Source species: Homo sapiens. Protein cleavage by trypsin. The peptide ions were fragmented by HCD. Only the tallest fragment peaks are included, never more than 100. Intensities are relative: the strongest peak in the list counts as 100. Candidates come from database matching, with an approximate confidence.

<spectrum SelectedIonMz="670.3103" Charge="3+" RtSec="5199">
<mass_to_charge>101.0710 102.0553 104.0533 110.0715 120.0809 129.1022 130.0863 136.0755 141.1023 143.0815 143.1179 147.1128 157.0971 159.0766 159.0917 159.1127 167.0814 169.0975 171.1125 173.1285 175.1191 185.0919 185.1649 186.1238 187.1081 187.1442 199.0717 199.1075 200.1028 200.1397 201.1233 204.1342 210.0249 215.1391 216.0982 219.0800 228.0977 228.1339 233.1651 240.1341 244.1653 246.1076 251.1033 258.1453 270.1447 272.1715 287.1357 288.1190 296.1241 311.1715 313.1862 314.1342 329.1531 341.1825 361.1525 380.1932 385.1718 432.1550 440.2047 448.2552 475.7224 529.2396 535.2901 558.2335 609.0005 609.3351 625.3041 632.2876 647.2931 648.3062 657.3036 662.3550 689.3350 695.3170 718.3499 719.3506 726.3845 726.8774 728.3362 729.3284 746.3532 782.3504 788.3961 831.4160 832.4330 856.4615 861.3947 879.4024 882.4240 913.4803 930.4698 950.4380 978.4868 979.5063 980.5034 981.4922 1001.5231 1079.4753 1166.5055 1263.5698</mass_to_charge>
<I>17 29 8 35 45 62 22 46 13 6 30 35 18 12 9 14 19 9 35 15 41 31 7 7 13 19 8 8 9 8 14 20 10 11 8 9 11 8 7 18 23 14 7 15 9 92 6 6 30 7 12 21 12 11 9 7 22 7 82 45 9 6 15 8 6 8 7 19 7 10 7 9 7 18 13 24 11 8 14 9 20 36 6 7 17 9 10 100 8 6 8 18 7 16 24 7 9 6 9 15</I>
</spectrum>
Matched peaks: 147.1128 y1 +K; 204.1342 y2 +G; 448.2552 y4 +PF; 535.2901 y5 +S; 695.3170 y6 +C(cam); 782.3504 y7 +S; 879.4024 y8 +P; 440.2047 y8^2; 950.4380 y9 +A; 475.7224 y9^2; 1079.4753 y10 +E; 1166.5055 y11 +S; 1263.5698 y12 +P; 632.2876 y12^2; 171.1125 b2 +VA; 258.1453 b3 +S; 746.3532 b8; 129.1022 y1-H2O; 130.0863 y1-NH3; 186.1238 y2-H2O; 187.1081 y2-NH3; 861.3947 y8-H2O; 240.1341 b3-H2O; 657.3036 b7-H2O; 728.3362 b8-H2O; 729.3284 b8-NH3; 143.1179 a2; 718.3499 a8; 287.1357 AQS internal; 288.1190 SEA internal; 296.1241 PSE-H2O internal; 314.1342 PSE internal; 361.1525 ASMA internal; 385.1718 APSE internal; 432.1550 PSC(cam)S internal; 101.0710 imm(Q); 102.0553 imm(E); 104.0533 imm(M); 120.0809 imm(F)
First choice: VASMAQSAPSEAPSC(cam)SPFGK
Match probability: 0.99
Modifications: carbamidomethylation on C15 | Monoisotopic mass: 2007.9030 Da | Mass error: +3.0 ppm | Explained intensity: 52% | Cleavages seen: 13 of 19 | Precursor neutral mass: 2007.909 Da | Order taken from the database: V1-A2, M4-A8, P17-F18